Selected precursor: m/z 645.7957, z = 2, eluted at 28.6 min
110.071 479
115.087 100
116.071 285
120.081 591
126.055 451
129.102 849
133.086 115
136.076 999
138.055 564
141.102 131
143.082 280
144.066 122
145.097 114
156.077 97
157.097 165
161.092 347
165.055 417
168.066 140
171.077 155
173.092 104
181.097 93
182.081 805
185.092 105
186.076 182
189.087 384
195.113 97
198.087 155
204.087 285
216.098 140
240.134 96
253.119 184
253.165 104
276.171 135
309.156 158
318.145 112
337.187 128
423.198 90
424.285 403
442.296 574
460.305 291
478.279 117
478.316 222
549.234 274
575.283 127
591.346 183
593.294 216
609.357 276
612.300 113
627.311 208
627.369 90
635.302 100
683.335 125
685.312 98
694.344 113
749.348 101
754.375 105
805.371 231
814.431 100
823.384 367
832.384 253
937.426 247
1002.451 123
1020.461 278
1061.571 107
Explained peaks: 182.081 y1, 253.119 y2, 189.087 b2, 593.294 b5, 694.344 b6, 823.384 b7, 937.426 b8, 171.077 b2-18, 318.145 b3-18, 575.283 b5-18, 805.371 b7-18, 1020.461 b9-18, 161.092 a2, 120.081 imm F, 136.076 imm Y
Candidate: STFKETENTAY (confidence 99%)
Mods: none; Calculated monoisotopic mass: 1289.5776 Da; Precursor mass error: -0.6 ppm; Intensity explained: 34%; Bonds covered: 7 of 10; Residues the ladder does not order: S1-T2, F3-E5

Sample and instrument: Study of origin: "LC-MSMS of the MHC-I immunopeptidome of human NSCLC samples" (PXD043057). The specimen is from Homo sapiens. The sample: material: lung tumor tissue; clinical group: non-small cell lung carcinoma; extract: MHC class I immunoprecipitation (W6/32), eluted peptides. Digestion enzyme: none used. The instrument was orbitrap.